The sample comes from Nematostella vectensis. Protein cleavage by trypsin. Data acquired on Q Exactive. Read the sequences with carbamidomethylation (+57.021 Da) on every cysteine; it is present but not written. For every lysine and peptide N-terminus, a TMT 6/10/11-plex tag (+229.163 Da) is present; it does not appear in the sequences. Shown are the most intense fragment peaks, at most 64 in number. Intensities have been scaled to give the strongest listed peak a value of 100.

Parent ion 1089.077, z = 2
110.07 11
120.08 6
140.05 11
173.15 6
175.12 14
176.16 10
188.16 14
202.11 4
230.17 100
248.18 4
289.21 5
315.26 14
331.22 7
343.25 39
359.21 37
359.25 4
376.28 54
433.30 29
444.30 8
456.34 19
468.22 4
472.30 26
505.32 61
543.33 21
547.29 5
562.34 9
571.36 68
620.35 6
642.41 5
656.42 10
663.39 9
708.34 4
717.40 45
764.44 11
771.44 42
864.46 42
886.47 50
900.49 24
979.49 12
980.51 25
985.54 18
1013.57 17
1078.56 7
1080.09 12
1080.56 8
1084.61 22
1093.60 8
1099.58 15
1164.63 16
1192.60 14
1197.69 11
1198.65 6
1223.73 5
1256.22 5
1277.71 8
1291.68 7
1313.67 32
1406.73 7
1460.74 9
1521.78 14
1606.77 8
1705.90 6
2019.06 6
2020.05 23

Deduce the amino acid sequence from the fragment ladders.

The neutral mass calculated from the precursor m/z 1089.077 and charge 2+ is 2176.139 Da.

y ladder as read from the C-terminus, with water plus a proton (19.018) as the base:
y1 376.28: +357.26 = K(+229.16)
y2 505.32: +129.04 = E
y3 620.35: +115.03 = D
y4 717.40: +97.05 = P
y5 864.46: +147.06 = F
y6 979.49: +115.03 = D
y7 1078.56: +99.07 = V
y8 1192.60: +114.04 = N
y9 1291.68: +99.08 = V
From: last y ion; to: whole peptide (MH+); difference: 885.47 = a gap (residues unknown)

For the b series, read from the N-terminus and start from a proton (1.007):
b1 343.25: +342.24 = L/I with the terminal +229.16
b2 456.34: +113.09 = L/I
b3 571.36: +115.02 = D
b4 642.41: +71.05 = A
b5 771.44: +129.03 = E
b6 886.47: +115.03 = D
b7 985.54: +99.07 = V
b8 1099.58: +114.04 = N
b9 1198.65: +99.07 = V
b10 1313.67: +115.02 = D
b11 1460.74: +147.07 = F

The peptide assignment is LLDAEDVNVDFPDEK, for which the calculated mass is 2176.131 Da. The masses do not tell L from I, so that choice is not read from the ladders.

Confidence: 0.99
Explained peaks:
ion	m/z
immonium F	120.08
intact tag	230.17
a1+	315.26
b1+	343.25
y1-NH3+	359.25
y1+	376.28
b2+	456.34
y2+	505.32
b3+	571.36
y3+	620.35
b4+	642.41
y4+	717.40
b5+	771.44
y5+	864.46
b6+	886.47
y6+	979.49
b7+	985.54
y7+	1078.56
parent-NH3++	1080.56
b8+	1099.58
y8+	1192.60
b9+	1198.65
y9+	1291.68
b10+	1313.67
b11+	1460.74
y12+	1606.77